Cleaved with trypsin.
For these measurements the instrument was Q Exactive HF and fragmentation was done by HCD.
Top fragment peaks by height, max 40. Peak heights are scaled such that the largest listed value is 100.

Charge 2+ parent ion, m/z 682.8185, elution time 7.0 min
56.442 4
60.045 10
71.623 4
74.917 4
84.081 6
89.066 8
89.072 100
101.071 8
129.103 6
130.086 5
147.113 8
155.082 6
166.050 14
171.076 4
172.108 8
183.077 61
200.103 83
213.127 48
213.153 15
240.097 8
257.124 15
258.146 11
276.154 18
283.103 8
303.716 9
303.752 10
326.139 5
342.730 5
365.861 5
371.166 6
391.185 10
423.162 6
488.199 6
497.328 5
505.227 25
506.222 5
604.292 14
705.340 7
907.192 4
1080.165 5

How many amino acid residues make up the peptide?
The peptide is 13 residues long.

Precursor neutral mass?
Taking the proton mass 1.00728 off the m/z and then multiplying by 2 gives 1363.622 Da.

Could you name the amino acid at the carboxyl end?
That is lysine (K).

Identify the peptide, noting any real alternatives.
AQGNSTTTVNDEK
Conf.: very strong, 99%

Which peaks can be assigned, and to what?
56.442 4 ?
60.045 10 imm(S)
71.623 4 ?
74.917 4 ?
84.081 6 imm(K-NH3)
89.066 8 ?
89.072 100 ?
101.071 8 imm(Q)
129.103 6 y1-H2O
130.086 5 y1-NH3
147.113 8 y1
155.082 6 ?
166.050 14 ?
171.076 4 ?
172.108 8 a2
183.077 61 b2-NH3
200.103 83 b2
213.127 48 ?
213.153 15 ?
240.097 8 b3-NH3
257.124 15 b3
258.146 11 y2-H2O
276.154 18 y2
283.103 8 ?
303.716 9 ?
303.752 10 ?
326.139 5 ?
342.730 5 ?
365.861 5 ?
371.166 6 b4
391.185 10 y3
423.162 6 ?
488.199 6 y4-NH3
497.328 5 ?
505.227 25 y4
506.222 5 ?
604.292 14 y5
705.340 7 y6
907.192 4 ?
1080.165 5 ?

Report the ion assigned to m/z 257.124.
m/z 257.124 is due to b3, that is, the first 3 residues (AQG), charge 1+.

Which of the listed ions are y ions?
y1, y2, y3, y4, y5 and y6.

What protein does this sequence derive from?
Exopolysaccharide export protein/domain GumC/Wzc1 (GumC) (R53137_KAKDMLNK_00104, A0ABN9YNG7), residues 3288 to 3300.